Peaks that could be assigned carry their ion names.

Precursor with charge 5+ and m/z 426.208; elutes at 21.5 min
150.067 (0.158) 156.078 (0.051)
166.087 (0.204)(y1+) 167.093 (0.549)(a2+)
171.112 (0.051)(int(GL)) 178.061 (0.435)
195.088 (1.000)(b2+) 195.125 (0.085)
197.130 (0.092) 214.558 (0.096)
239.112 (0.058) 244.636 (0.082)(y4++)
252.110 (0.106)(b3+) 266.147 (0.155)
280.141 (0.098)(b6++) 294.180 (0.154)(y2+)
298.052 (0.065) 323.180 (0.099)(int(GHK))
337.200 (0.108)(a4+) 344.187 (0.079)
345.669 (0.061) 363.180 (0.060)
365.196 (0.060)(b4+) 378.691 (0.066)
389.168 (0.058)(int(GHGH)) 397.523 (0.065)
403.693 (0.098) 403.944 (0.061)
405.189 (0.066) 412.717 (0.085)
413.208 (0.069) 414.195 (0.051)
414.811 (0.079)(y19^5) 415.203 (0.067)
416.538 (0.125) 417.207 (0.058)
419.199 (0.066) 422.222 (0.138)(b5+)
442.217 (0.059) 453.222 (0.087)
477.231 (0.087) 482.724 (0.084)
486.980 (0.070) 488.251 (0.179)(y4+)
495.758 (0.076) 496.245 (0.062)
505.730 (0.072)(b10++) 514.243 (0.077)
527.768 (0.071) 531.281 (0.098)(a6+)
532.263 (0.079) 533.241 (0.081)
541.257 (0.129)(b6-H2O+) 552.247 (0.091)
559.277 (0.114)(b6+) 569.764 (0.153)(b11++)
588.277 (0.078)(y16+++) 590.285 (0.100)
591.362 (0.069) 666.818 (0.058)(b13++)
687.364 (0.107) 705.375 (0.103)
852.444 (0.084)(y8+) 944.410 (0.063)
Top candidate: GHGLGHGHEQQHGLGHGHKF
Confidence: very high
Next best: n/a
PTMs: none
Formula: C92H131N35O25
Calculated monoisotopic mass: 2126.0055 Da
Matched intensity: 51%
Bond coverage: 13 of 19
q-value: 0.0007
Protein match: Kininogen-1 (KNG1, P01042)
Protein positions: 458-477
Order not fixed by the main ion series: G7-Q10, L14-H16, G17-H18

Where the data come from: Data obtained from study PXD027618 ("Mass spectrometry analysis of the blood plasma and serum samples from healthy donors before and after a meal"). In terms of species, the sample is from Homo sapiens. Sample details: material: blood serum; clinical group: healthy; extract: endogenous peptides (below 10 kDa ultrafiltrate, C18 desalted). The peptides under study were measured in the absence of a protease digestion step. The mass spectrometer was Q Exactive HF.